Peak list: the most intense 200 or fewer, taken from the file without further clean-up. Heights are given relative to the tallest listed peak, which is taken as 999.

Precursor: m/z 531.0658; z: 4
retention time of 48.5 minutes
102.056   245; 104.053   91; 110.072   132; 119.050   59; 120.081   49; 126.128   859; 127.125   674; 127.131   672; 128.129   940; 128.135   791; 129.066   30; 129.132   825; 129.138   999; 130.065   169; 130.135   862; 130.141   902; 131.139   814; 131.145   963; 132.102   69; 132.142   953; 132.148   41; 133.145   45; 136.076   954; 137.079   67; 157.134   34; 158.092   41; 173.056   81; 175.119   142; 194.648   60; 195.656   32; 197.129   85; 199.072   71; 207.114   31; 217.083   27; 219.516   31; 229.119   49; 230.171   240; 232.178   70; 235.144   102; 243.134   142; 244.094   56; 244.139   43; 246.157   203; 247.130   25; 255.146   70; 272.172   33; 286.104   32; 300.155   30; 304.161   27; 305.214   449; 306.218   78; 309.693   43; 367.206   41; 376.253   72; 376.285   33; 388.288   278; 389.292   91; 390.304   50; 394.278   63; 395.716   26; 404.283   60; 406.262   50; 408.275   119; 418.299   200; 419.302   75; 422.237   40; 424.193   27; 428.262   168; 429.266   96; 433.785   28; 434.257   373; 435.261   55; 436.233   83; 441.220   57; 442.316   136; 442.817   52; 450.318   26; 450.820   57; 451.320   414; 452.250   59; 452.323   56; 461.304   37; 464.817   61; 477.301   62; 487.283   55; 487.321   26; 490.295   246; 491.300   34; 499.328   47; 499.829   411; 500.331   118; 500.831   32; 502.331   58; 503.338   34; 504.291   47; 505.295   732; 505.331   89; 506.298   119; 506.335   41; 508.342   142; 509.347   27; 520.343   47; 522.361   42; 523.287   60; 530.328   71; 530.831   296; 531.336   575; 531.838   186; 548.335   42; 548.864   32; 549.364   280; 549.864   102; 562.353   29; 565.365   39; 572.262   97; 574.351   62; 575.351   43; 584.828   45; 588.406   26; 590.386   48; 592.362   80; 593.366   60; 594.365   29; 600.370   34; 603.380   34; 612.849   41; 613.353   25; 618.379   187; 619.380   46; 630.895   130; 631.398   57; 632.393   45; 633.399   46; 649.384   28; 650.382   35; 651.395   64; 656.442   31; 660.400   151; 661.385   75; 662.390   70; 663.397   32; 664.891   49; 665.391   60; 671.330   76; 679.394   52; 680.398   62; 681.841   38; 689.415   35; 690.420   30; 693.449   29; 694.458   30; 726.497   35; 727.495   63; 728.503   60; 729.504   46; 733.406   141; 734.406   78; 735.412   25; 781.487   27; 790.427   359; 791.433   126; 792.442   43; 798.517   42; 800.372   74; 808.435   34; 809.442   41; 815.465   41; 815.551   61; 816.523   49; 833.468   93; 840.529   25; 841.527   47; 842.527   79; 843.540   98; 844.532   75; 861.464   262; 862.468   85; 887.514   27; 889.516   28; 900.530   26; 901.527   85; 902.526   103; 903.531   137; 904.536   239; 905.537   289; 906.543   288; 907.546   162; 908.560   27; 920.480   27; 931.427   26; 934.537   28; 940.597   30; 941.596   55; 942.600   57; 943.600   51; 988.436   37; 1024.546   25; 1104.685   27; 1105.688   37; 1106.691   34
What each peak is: 102.056 -> imm. E | 126.128 -> tag reporter | 127.125 -> tag reporter | 127.131 -> tag reporter | 128.129 -> tag reporter | 128.135 -> tag reporter | 129.132 -> tag reporter | 129.138 -> tag reporter | 130.135 -> tag reporter | 130.141 -> tag reporter | 131.139 -> tag reporter | 131.145 -> tag reporter | 132.142 -> tag reporter | 132.148 -> tag reporter | 133.145 -> tag reporter | 136.076 -> imm. Y | 137.079 -> imm. Y isotope | 244.094 -> internal-DGA | 300.155 -> internal-AID | 305.214 -> intact tag | 306.218 -> intact tag isotope | 406.262 -> a(1) | 434.257 -> b(1) | 435.261 -> b(1) isotope | 442.316 -> y(2)++ | 442.817 -> y(2)++ isotope | 451.320 -> y(1) | 452.323 -> y(1) isotope | 477.301 -> a(2) | 487.283 -> b(2)-H2O | 499.829 -> y(3)++ | 500.331 -> y(3)++ isotope | 500.831 -> y(3)++ 2nd isotope | 505.295 -> b(2) | 506.298 -> b(2) isotope | 549.364 -> y(4)++ | 549.864 -> y(4)++ isotope | 590.386 -> a(3) | 600.370 -> b(3)-H2O | 618.379 -> b(3) | 619.380 -> b(3) isotope | 630.895 -> y(5)++ | 631.398 -> y(5)++ isotope | 733.406 -> b(4) | 734.406 -> b(4) isotope | 735.412 -> b(4) 2nd isotope | 790.427 -> b(5) | 791.433 -> b(5) isotope | 792.442 -> b(5) 2nd isotope | 833.468 -> a(6) | 861.464 -> b(6) | 862.468 -> b(6) isotope
Sequences that fit:
* (tmtpro)-EAIDGAYVDK(tmtpro)K(tmtpro) | almost certain, 99%
PTMs: a TMTpro tag on the N-terminus, a TMTpro tag on K10 and a TMTpro tag on K11; Formula: C77[13C]21H160N16[15N]6O28; Calculated monoisotopic mass: 2120.2299 Da; Error: +2.0 ppm; Backbone bonds with an ion: 10 of 10; Protein match: Small ribosomal subunit protein uS17z (RPS11A, P16181); Position in protein: 48-58; Taxon: Arabidopsis thaliana; Order taken from the database: none
Probably mixed in: (tmtpro)-ISSSESK(tmtpro)EL [z=3] - 132.102 -> y(1) | 505.331 -> b(2) | 592.362 -> b(3) | 679.394 -> b(4) | 693.449 -> y(3) | 808.435 -> b(5)

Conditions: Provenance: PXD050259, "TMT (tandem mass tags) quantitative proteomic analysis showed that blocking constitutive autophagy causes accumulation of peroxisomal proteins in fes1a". The sample was prepared from Arabidopsis thaliana. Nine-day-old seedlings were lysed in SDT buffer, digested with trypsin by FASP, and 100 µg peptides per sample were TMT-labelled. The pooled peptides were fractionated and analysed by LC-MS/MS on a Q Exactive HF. Sample conditions: material: seedlings; medium: MS solid medium. Protein digestion was performed with trypsin. Instrument: Q Exactive HF (fragmentation by HCD).